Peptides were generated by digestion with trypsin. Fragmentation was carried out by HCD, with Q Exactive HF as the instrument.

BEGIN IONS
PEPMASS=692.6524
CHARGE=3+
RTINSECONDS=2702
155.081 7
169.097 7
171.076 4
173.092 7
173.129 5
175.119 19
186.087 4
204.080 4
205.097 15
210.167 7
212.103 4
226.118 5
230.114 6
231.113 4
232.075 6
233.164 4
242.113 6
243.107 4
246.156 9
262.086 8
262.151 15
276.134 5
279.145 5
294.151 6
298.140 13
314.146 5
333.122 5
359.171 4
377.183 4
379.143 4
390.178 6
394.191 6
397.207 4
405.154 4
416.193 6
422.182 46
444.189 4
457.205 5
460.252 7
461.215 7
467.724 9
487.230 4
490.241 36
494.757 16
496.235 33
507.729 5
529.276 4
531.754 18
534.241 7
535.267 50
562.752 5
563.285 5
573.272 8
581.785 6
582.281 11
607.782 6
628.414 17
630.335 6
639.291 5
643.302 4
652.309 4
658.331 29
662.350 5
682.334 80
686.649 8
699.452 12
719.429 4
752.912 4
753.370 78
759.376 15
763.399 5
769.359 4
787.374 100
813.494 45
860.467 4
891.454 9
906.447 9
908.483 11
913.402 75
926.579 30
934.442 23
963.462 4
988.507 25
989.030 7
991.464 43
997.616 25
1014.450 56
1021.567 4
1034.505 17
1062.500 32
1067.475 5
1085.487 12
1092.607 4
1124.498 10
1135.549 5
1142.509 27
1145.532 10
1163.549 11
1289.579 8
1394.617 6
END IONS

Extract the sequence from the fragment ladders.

For precursor m/z 692.6524 and charge 3+: neutral mass 2074.935 Da.

y series, C-terminal residue first, counted from water plus a proton (19.018):
y1 175.119: +156.101 = R
y2 262.151: +87.032 = S
y3 422.182: +160.031 = C(+57.02)
y4 535.267: +113.085 = L/I
y5 682.334: +147.067 = F
y6 753.370: +71.036 = A
y7 913.402: +160.032 = C(+57.02)
y8 1014.450: +101.048 = T
y9 1085.487: +71.037 = A
y10 1142.509: +57.022 = G
y11 1289.579: +147.070 = F
How far from the last y ion to MH+? 786.36 = an unresolved gap

b ions in order from the N-terminus, measured from a proton (1.007):
b? 490.241: +489.234 = an unresolved gap
b? 658.331: +168.090 = a gap (could be A + P, in either order)
b? 787.374: +129.043 = E
b? 934.442: +147.068 = F
b? 991.464: +57.022 = G
b? 1062.500: +71.036 = A
b? 1163.549: +101.049 = T
b? 1394.617: +231.068 = a gap (could be A + C(+57.02), in either order)

Partial sequence: [489.234 Da][168.090 Da]EFGATC(+57.02)AFLC(+57.02)SR. Mass does not tell L from I, so L stands for either.

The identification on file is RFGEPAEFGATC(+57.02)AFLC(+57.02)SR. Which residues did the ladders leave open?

RFGE accounts for the 489.234 gap (calc. 489.234).
PA accounts for the 168.090 gap (calc. 168.090).
Its calculated mass is 2074.935 Da, and the precursor gives 2074.935.

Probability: 99%
Peak annotations:
787.37 b7
682.33 y5
753.37 y6
913.40 y7
1014.45 y8
535.27 y4
422.18 y3
991.46 b9
490.24 b4
496.24 b9++
1062.50 b10
658.33 b6
1142.51 y10
934.44 b8
175.12 y1
531.75 b10++
1034.51 a10
759.38 a7
262.15 y2
205.10 internal FG
298.14 internal EPA
1085.49 y9
1163.55 b11
582.28 b11++
1124.50 y10-H2O
1145.53 b11-H2O
906.45 a8
467.72 b8++
686.65 parent-H2O+++
573.27 b11-H2O++
262.09 internal TC(+57.02)
1289.58 y11
534.24 y9-H2O++
173.09 internal AT
169.10 internal PA
155.08 internal AT-H2O
294.15 b5++
394.19 b7++
630.34 a6
1394.62 b13
232.08 internal C(+57.02)A
230.11 internal GAT
333.12 internal ATC(+57.02)
562.75 y10-H2O++
457.21 y7++
276.13 internal FGA
1067.48 y9-H2O
507.73 y8++
1135.55 a11
963.46 a9
212.10 internal GAT-H2O
487.23 b9-H2O++
204.08 internal C(+57.02)A-CO
379.14 internal C(+57.02)AF
769.36 b7-H2O
405.15 y3-NH3
377.18 internal FGAT